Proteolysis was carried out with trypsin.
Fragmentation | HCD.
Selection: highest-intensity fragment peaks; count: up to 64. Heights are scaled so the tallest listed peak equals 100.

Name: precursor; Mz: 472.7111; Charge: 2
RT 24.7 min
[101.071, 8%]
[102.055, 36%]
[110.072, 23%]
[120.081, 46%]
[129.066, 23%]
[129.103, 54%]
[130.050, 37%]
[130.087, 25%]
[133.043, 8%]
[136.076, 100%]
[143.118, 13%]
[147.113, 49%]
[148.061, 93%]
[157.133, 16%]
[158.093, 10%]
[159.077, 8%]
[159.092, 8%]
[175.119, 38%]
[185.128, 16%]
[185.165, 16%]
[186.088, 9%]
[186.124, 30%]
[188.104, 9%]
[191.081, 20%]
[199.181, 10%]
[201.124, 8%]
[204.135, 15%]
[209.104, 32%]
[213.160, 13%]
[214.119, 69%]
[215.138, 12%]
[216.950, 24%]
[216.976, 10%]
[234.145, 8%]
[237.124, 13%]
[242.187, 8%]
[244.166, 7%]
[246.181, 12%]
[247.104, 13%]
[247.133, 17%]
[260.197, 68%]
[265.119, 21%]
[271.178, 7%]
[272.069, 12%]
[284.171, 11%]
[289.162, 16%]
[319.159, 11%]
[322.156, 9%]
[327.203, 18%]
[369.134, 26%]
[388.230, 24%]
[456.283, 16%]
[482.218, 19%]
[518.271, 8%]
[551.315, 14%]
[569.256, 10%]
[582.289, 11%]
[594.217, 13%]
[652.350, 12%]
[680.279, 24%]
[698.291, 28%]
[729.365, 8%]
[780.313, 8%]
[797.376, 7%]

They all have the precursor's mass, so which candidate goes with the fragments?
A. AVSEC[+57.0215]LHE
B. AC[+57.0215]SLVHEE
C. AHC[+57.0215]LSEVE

It's C: AHC[+57.0215]LSEVE. Matched b and y ions: 2 for A, 2 for B and 8 for C.

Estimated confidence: 99%
Peak labels:
102.06  immonium E
110.07  immonium H
130.05  y1-18
133.04  immonium C(cam)
148.06  y1
209.10  b2
247.13  y2
369.13  b3
482.22  b4
569.26  b5
680.28  b6-18
698.29  b6
797.38  b7